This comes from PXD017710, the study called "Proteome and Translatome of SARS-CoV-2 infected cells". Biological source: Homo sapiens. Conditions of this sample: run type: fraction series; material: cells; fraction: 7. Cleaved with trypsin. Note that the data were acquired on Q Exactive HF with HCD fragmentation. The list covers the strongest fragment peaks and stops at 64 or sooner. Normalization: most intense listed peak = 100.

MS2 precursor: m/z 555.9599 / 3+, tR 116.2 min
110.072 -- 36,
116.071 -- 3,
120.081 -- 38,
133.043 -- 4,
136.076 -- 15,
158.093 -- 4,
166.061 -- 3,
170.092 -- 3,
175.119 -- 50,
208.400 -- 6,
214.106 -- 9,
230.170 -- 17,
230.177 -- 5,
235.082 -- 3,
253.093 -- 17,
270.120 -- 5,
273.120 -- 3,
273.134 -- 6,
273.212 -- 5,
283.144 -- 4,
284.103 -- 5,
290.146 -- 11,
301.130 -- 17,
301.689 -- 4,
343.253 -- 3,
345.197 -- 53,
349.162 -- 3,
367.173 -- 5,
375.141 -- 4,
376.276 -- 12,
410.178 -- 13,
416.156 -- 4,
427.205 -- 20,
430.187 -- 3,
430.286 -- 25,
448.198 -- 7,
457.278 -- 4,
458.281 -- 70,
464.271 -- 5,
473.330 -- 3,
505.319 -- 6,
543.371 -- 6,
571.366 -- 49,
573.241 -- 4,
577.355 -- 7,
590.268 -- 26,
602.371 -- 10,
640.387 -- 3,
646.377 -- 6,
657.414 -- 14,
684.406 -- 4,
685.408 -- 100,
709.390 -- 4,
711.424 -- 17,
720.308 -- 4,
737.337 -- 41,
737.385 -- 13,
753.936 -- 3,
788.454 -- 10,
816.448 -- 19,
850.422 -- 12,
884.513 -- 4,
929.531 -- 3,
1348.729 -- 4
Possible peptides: {"(tmt)-DIINMLFYHDR": "99%"}
Modifications: a TMT 6/10/11-plex tag on the N-terminus | Precursor mass error: +1.9 ppm | Explained intensity: 80% | Source protein: Glycogen phosphorylase, liver form (PYGL, P06737) | Position in protein: 761-771 | Species: Homo sapiens | Observed mass: 1664.858 Da
Labelled peaks: 175.119 is y1 +R, 290.146 is y2 +D, 427.205 is y3 +H, 214.106 is y3++, 590.268 is y4 +Y, 737.337 is y5 +F, 850.422 is y6 +L, 345.197 is b1 +(tmt)-D, 458.281 is b2 +I, 571.366 is b3 +I, 685.408 is b4 +N, 816.448 is b5 +M, 929.531 is b6 +L, 158.093 is y1-NH3, 273.120 is y2-NH3, 410.178 is y3-NH3, 573.241 is y4-NH3, 720.308 is y5-NH3, 430.286 is a2, 543.371 is a3, 657.414 is a4, 788.454 is a5, 253.093 is internal HD, 273.134 is internal YH-CO, 301.130 is internal YH, 416.156 is internal YHD, 448.198 is internal FYH, 110.072 is imm H, 120.081 is imm F, 136.076 is imm Y, 230.170 is intact tag